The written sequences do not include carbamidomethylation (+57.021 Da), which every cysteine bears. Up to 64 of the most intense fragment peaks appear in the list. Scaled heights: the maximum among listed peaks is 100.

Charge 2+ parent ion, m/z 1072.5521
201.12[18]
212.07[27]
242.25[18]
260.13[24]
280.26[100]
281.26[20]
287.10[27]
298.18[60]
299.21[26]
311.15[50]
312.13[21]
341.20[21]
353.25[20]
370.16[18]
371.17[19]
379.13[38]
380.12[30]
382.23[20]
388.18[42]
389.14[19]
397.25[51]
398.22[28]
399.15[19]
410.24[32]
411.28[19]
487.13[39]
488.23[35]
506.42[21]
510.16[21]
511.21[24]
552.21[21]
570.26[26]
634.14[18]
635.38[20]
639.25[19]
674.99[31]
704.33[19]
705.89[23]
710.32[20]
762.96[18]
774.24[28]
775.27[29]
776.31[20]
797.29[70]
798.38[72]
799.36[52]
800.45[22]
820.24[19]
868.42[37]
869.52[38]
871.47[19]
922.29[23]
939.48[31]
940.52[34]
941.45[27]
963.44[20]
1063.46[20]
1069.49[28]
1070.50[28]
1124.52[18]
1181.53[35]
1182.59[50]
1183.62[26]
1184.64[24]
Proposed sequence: KAGLTVMFDGPMFNEFVIK [strong, 90%]
Modified residues: none
Formula: C100H154N22O26S2
Mass error: +2.4 ppm
Intensity explained: 15%
Backbone bonds with an ion: 7 of 18
Protein match: Probable glycine dehydrogenase (decarboxylating) subunit 1 (gcvPA, P54376)
Position in protein: 371-389
Neutral mass: 2143.090 Da
Order not shown by the fragments: K1-L4, T5-V6, M7-D9, P11-N14, F16-V17, I18-K19
Annotated peaks: y2-H2O = 242.25, y2 = 260.13, y3-H2O = 341.20, b4-NH3 = 353.25, b4 = 370.16, y4 = 506.42, b6-H2O = 552.21, b6 = 570.26, y5 = 635.38, b9 = 963.44, precursor-H2O^2+ = 1063.46, y9 = 1124.52, y10 = 1181.53

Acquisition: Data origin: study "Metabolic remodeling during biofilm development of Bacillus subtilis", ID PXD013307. Material from Bacillus subtilis subsp. subtilis NCIB 3610 = ATCC 6051 = DSM 10 was analysed. The sample: strain: NCIB 3610; material: pellicle biofilm cells; time: 32 h. Digested with trypsin. Precursor fragmentation: HCD. The fragment scans are low resolution (about ±0.5 m/z).